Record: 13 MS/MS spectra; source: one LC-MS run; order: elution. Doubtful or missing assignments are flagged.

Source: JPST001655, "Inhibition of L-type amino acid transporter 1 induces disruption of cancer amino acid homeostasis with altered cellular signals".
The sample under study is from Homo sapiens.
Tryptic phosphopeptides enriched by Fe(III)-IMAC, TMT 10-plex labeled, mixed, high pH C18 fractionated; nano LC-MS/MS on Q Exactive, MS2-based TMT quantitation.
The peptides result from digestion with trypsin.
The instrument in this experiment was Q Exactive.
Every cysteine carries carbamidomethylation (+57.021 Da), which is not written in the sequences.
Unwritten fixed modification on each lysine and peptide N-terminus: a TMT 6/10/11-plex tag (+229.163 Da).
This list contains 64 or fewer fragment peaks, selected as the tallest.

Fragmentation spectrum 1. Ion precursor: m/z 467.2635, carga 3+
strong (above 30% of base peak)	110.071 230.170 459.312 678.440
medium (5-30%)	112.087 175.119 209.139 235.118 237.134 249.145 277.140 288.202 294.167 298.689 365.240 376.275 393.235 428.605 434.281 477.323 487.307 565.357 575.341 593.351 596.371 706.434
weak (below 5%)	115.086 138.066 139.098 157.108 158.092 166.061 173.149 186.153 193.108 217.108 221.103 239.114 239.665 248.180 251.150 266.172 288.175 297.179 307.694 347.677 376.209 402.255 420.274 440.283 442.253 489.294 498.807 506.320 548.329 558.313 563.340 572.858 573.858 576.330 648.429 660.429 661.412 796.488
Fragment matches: 110.071 (imm H), 230.170 (tag ion), 251.150 (internal LH), 298.689 (y3-H3PO4^2), 347.677 (y3^2), 376.275 (y1), 459.312 (y2-H3PO4), 506.320 (b2), 565.357 (a3), 575.341 (b3-H2O), 593.351 (b3), 596.371 (y3-H3PO4), 678.440 (a4), 706.434 (b4), 796.488 (y5-H3PO4)
Peptide: IYSLHT(ph)K (0.95)
Theoretical neutral mass: 1398.7678 Da
Mass error: +0.6 ppm
Matched intensity: 58%
Bond coverage: 4 of 6
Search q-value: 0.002
Order taken from the database: I1-Y2, H5-T6

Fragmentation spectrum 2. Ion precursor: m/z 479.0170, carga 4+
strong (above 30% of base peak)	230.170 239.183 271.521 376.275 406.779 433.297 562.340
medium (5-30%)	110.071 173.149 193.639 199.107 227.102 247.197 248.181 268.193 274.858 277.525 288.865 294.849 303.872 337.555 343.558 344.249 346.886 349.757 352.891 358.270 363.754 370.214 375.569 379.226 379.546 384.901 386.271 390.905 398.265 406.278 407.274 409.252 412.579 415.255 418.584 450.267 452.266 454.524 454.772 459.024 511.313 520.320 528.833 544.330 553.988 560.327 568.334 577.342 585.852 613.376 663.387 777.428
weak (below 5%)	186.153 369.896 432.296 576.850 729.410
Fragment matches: 193.639 (b1^2), 230.170 (tag ion), 363.754 (b2-NH3^2), 376.275 (y1), 379.546 (b5^3), 386.271 (b1), 406.779 (b3-H3PO4^2), 433.297 (y2), 454.524 (precursor-H3PO4^4), 454.772 (precursor-H3PO4^4 13C), 544.330 (y3-H2O), 562.340 (y3), 576.850 (b6-H3PO4^2), 663.387 (y4), 777.428 (y5)
Peptide: RKS(ph)PENTEGK (0.99)
Theoretical neutral mass: 1912.0388 Da
Mass error: +0.1 ppm
Matched intensity: 42%
Bond coverage: 6 of 9
Order taken from the database: K2-E5

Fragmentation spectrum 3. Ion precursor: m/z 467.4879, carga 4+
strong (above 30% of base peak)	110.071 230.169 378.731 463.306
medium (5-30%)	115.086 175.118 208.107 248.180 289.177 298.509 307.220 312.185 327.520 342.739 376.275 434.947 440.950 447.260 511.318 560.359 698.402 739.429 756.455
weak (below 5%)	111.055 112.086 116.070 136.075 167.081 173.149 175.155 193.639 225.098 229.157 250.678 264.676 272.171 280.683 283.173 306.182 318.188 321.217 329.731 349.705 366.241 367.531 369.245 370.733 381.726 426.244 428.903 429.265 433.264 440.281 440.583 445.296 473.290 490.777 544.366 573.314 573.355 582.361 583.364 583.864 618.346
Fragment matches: 110.071 (imm H), 112.086 (imm R-NH3), 193.639 (b1^2), 225.098 (internal HS), 229.157 (b2^2), 230.169 (tag ion), 264.676 (b3^2), 272.171 (y3-NH3^2), 280.683 (y3^2), 298.509 (b6^3), 321.217 (b4^2), 327.520 (b7^3), 376.275 (y1), 378.731 (b5^2), 440.281 (b2-NH3), 445.296 (y2-H2O), 447.260 (b6^2), 463.306 (y2), 490.777 (b7^2), 511.318 (b3-NH3), 560.359 (y3), 739.429 (b5-NH3), 756.455 (b5)
Peptide: RAALDHSCS(ph)PSK (0.95)
Theoretical neutral mass: 1865.9225 Da
Mass error: +0.0 ppm
Matched intensity: 61%
Bond coverage: 10 of 11
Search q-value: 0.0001
Order taken from the database: C8-S9

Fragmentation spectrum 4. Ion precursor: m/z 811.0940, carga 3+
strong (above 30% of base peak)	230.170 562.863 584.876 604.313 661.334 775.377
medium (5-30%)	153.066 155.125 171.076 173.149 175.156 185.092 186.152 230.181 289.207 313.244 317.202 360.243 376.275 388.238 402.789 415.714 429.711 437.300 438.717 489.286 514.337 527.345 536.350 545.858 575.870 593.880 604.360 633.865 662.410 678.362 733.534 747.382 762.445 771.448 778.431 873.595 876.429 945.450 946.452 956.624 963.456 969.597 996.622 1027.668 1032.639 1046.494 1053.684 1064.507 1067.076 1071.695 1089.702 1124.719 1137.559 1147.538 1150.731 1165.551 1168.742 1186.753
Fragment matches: 230.170 (tag ion), 289.207 (a1), 317.202 (b1), 360.243 (a2), 376.275 (y1), 388.238 (b2), 402.789 (y3^2), 437.300 (y4-H3PO4^2), 489.286 (b3), 536.350 (y6-H3PO4^2), 584.876 (y7-H3PO4^2), 604.313 (b4), 633.865 (y7^2), 661.334 (b5), 733.534 (y2), 747.382 (a6), 775.377 (b6), 778.431 (y10^2), 873.595 (y4-H3PO4), 876.429 (b7), 945.450 (b8-H2O), 946.452 (b8-H2O 13C), 963.456 (b8), 1046.494 (b9-H2O), 1064.507 (b9), 1071.695 (y6-H3PO4), 1137.559 (a10), 1147.538 (b10-H2O), 1165.551 (b10), 1168.742 (y7-H3PO4)
Peptide: SATDGNTSTTPPTS(ph)AKK (0.95)
Theoretical neutral mass: 2430.2612 Da
Mass error: -0.4 ppm
Matched intensity: 58%
Bond coverage: 13 of 16
Order taken from the database: P11-S14

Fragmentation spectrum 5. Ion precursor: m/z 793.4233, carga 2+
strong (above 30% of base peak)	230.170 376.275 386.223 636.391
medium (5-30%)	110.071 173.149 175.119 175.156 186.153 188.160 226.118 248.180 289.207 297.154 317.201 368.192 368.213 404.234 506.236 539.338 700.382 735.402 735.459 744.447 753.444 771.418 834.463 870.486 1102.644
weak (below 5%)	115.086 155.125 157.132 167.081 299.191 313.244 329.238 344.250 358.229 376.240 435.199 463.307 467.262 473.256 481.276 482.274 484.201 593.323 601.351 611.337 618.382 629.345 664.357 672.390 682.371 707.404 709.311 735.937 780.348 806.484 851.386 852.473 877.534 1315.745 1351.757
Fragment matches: 226.118 (internal PQ), 230.170 (tag ion), 289.207 (a1), 297.154 (internal PQA), 317.201 (b1), 368.192 (internal PQAA), 376.275 (y1), 386.223 (b2-H3PO4), 467.262 (internal PQAAV), 484.201 (b2), 539.338 (y2), 611.337 (b4-H3PO4), 618.382 (y3-H2O), 636.391 (y3), 682.371 (b5-H3PO4), 709.311 (b4), 735.459 (y4), 780.348 (b5), 851.386 (b6), 852.473 (b7-H3PO4), 877.534 (y6), 1102.644 (y8)
Peptide: SS(ph)PQAAVPYK (0.99)
Theoretical neutral mass: 1584.8319 Da
Mass error: +0.1 ppm
Matched intensity: 59%
Bond coverage: 8 of 9
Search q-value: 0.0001
Order taken from the database: P3-Q4

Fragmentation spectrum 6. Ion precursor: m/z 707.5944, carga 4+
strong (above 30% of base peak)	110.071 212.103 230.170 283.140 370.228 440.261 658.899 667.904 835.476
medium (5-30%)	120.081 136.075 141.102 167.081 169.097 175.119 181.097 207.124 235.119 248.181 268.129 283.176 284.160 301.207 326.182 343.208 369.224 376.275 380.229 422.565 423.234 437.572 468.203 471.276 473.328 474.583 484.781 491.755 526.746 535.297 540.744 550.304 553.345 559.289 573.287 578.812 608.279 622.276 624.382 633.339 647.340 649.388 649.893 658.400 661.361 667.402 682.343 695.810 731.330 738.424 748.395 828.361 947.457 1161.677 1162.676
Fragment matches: 110.071 (imm H), 120.081 (imm F), 136.075 (imm Y), 141.102 (internal PA-CO), 169.097 (internal PA), 175.119 (y1), 207.124 (internal PH-CO), 212.103 (internal PN), 230.170 (tag ion), 235.119 (internal PH), 283.140 (internal PNA), 301.207 (b1), 326.182 (y3-NH3), 343.208 (y3), 370.228 (b2-H3PO4), 423.234 (y4-NH3), 440.261 (y4), 468.203 (b2), 491.755 (b8-H3PO4^2), 540.744 (b8^2), 553.345 (y5), 573.287 (b9-H3PO4^2), 622.276 (b4), 624.382 (y6), 661.361 (b5-H3PO4), 682.343 (b11-H3PO4^2), 695.810 (b10^2), 731.330 (b11^2), 738.424 (y7), 748.395 (b6-H3PO4), 828.361 (b6-H2O), 835.476 (y8), 947.457 (b17-H3PO4^2)
Peptide: AS(ph)PGHSPHYFAASSPTSPNALPPAR at M+1 (0.90)
Theoretical neutral mass: 2825.3489 Da
Matched intensity: 58%
Bond coverage: 13 of 24
Order taken from the database: P3-G4, H5-H8, Y9-F10, A12-S17, P23-A24

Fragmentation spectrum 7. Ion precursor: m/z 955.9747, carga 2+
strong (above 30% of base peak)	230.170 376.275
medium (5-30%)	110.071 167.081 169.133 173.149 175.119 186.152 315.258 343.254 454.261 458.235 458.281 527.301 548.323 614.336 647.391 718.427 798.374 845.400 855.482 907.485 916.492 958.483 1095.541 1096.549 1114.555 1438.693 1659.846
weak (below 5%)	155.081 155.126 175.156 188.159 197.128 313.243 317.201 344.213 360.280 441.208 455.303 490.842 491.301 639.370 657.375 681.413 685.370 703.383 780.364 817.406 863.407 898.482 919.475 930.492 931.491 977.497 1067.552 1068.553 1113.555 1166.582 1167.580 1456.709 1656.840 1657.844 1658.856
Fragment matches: 110.071 (imm H), 230.170 (tag ion), 315.258 (a1), 343.254 (b1), 376.275 (y1), 458.281 (b2), 491.301 (y2), 527.301 (b3-H3PO4), 548.323 (y3), 614.336 (b4-H3PO4), 647.391 (y4), 685.370 (b5-H3PO4), 718.427 (y5), 845.400 (b6-H3PO4), 855.482 (y6), 958.483 (b7-H3PO4), 1095.541 (b8-H3PO4), 1096.549 (b8-H3PO4 13C), 1166.582 (b9-H3PO4)
Peptide: LDS(ph)SACLHAVGDK (0.85); or LDSS(ph)ACLHAVGDK (0.15)
The peaks do not settle the modification site.
Theoretical neutral mass: 1909.9375 Da
Mass error: -1.4 ppm
Matched intensity: 56%
Bond coverage: 8 of 12
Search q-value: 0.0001
Order taken from the database: S3-L7

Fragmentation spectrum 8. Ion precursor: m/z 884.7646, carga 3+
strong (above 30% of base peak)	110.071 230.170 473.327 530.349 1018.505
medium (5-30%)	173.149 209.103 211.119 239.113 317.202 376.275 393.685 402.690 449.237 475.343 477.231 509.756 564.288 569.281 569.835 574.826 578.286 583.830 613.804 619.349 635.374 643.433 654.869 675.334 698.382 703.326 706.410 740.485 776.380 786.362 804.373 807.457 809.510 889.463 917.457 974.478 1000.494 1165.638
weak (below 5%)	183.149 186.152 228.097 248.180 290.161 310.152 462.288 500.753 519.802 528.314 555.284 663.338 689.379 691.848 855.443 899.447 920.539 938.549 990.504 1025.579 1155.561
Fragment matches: 110.071 (imm H), 209.103 (internal HA), 211.119 (internal TH-CO), 230.170 (tag ion), 239.113 (internal TH), 310.152 (internal THA), 317.202 (b1), 376.275 (y1), 449.237 (a2), 473.327 (y2), 477.231 (b2), 509.756 (y7-H2O^2), 530.349 (y3), 569.281 (b8-H2O^2), 578.286 (b8^2), 613.804 (b9^2), 643.433 (y4), 663.338 (b10^2), 675.334 (a4), 691.848 (b11^2), 703.326 (b4), 740.485 (y5), 776.380 (a5), 786.362 (b5-H2O), 804.373 (b5), 809.510 (y6-H3PO4), 889.463 (y6-H2O), 899.447 (b6-H2O), 917.457 (b6), 938.549 (y7-H3PO4), 990.504 (a7), 1000.494 (b7-H2O), 1018.505 (b7), 1025.579 (y8-H3PO4), 1155.561 (b8)
Peptide: SCPETLTHAVGM(ox)SES(ph)PIGPK (0.98)
Theoretical neutral mass: 2651.2742 Da
Mass error: -0.8 ppm
Matched intensity: 73%
Bond coverage: 15 of 19
Order taken from the database: P3-E4, M12-S15

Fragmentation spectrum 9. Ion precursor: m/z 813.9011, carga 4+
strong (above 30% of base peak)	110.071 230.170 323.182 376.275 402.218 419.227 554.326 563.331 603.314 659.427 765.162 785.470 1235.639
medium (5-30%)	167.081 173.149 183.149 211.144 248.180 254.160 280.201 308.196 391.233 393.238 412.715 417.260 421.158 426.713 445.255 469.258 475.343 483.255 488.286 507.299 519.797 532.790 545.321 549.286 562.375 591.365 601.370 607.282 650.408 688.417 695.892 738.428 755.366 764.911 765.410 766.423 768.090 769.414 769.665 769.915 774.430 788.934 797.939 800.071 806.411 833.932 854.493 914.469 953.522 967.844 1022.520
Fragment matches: 110.071 (imm H), 230.170 (tag ion), 376.275 (y1), 402.218 (b2), 426.713 (b6-H3PO4^2), 475.343 (y2), 483.255 (b7-H3PO4^2), 507.299 (y7-H3PO4^2), 532.790 (b8-H3PO4^2), 549.286 (b3), 562.375 (y3), 659.427 (y4), 695.892 (b11-H3PO4^2), 755.366 (b5-H3PO4), 833.932 (y13-H3PO4^2), 1022.520 (b17-H3PO4^2)
Peptide: GDFHS(ph)PIVLGRPPNTEDRES(ph)PSVK (0.98)
Theoretical neutral mass: 3251.5783 Da
Mass error: -0.9 ppm
Matched intensity: 28%
Bond coverage: 6 of 23
Order taken from the database: G1-D2, H4-S20

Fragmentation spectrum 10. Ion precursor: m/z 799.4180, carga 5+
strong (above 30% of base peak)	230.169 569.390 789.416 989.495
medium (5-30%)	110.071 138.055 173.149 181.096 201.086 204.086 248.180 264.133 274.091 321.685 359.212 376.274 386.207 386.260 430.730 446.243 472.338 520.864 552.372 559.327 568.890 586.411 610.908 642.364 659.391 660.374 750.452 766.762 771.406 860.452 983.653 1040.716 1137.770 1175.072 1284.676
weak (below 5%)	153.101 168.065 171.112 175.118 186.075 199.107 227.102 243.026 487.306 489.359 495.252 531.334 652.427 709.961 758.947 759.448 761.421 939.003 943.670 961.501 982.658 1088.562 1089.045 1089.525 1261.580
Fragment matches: 171.112 (internal VA), 181.096 (internal PT-H2O), 199.107 (internal PT), 201.086 (internal EA), 230.169 (tag ion), 359.212 (b1), 376.274 (y1), 446.243 (b2), 472.338 (y4^2), 487.306 (internal EK), 489.359 (y2), 520.864 (y5^2), 531.334 (a3), 552.372 (internal PPK), 559.327 (b3), 569.390 (y6^2), 586.411 (y3), 610.908 (y7-H3PO4^2), 642.364 (b4-H2O), 659.391 (internal ATEK), 660.374 (b4), 709.961 (y9-H3PO4^2), 758.947 (y9^2), 759.448 (y9^2 13C), 761.421 (a5), 771.406 (b5-H2O), 789.416 (b5), 860.452 (b6), 943.670 (y4), 961.501 (a7), 989.495 (b7), 1040.716 (y5), 1088.562 (b8), 1089.045 (b16^2), 1137.770 (y6), 1175.072 (b18^2)
Peptide: ESLTEAEVATEKEGEDGDQPTT(ph)PPKPLK (0.95)
Theoretical neutral mass: 3992.0690 Da
Mass error: -3.9 ppm
Matched intensity: 75%
Bond coverage: 17 of 27
Order taken from the database: A9-D16, G17-D18, P20-T22

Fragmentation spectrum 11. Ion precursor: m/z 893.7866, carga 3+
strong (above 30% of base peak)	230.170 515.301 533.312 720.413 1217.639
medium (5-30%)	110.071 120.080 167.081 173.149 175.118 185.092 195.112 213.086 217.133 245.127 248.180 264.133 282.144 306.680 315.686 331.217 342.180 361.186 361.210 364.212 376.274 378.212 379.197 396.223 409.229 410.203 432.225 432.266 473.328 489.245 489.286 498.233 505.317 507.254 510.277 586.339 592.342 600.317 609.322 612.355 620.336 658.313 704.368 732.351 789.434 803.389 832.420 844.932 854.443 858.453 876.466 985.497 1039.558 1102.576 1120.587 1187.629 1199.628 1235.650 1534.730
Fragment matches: 110.071 (imm H), 120.080 (imm F), 167.081 (internal PS-H2O), 175.118 (y1), 185.092 (internal PS), 195.112 (internal PP), 213.086 (internal PD), 217.133 (internal PF-CO), 230.170 (tag ion), 245.127 (internal PF), 264.133 (internal PPS-H2O), 282.144 (internal PPS), 331.217 (b1), 342.180 (internal PPF), 379.197 (internal PPPS), 409.229 (y3), 410.203 (internal PPSQ), 432.266 (b2), 505.317 (a3), 507.254 (internal PPPSQ), 510.277 (y4), 515.301 (b3-H2O), 533.312 (b3), 609.322 (y11-H3PO4^2), 612.355 (b4-H2O), 620.336 (internal PPPSQI), 658.313 (y11^2), 720.413 (y6), 789.434 (y7-H3PO4), 876.466 (y8-H3PO4), 1039.558 (b8), 1120.587 (y10-H3PO4), 1217.639 (y11-H3PO4)
Peptide: TTTPPPSQIPDPPFSS(ph)PITPHR (0.98)
Theoretical neutral mass: 2678.3308 Da
Mass error: +2.7 ppm
Matched intensity: 67%
Bond coverage: 9 of 21
Order taken from the database: P4-Q8, I9-D11, P12-S16, P17-I18, P20-H21

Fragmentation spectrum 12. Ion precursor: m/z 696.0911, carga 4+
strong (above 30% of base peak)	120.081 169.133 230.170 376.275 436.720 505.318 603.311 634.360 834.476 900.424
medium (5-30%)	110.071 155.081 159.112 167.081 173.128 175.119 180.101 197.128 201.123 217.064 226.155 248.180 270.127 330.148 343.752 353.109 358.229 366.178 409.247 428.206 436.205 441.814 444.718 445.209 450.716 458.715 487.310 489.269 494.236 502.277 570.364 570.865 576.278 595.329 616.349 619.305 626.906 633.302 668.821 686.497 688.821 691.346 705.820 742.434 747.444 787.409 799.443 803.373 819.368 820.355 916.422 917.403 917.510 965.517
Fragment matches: 230.170 (tag ion), 358.229 (b1), 366.178 (internal PPGN), 376.275 (y1), 487.310 (y2-H2O), 489.269 (b2), 494.236 (internal PPGNAG), 505.318 (y2), 603.311 (b3), 616.349 (y3-H2O), 634.360 (y3), 747.444 (y4), 803.373 (b5-H3PO4), 834.476 (y5), 900.424 (b6-H3PO4), 917.510 (y6-CH4SO)
Peptide: QMNMS(ph)PPPGNAGPVIM(ox)SIEEK (0.80); or QMNM(ox)S(ph)PPPGNAGPVIMSIEEK (0.15)
The peaks do not settle the modification site.

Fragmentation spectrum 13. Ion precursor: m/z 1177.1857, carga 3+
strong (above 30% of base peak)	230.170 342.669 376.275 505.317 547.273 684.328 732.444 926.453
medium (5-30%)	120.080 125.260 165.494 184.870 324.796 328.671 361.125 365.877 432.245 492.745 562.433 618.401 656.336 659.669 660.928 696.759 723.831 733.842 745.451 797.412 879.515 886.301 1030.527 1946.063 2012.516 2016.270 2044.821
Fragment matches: 120.080 (imm F), 230.170 (tag ion), 342.669 (b4^2), 376.275 (y1), 432.245 (b2), 505.317 (y2), 547.273 (b3), 618.401 (y3), 656.336 (a4), 684.328 (b4), 732.444 (y4), 797.412 (b5), 879.515 (y5), 926.453 (b6)
Peptide: MADHLEGLS(ph)S(ph)DDEETSTDITNFNLEK (0.10); or MADHLEGLS(ph)SDDEETS(ph)TDITNFNLEK (0.10); or MADHLEGLSS(ph)DDEETS(ph)TDITNFNLEK (0.10); or MADHLEGLS(ph)SDDEETST(ph)DITNFNLEK (0.05)
The peaks do not settle the modification site.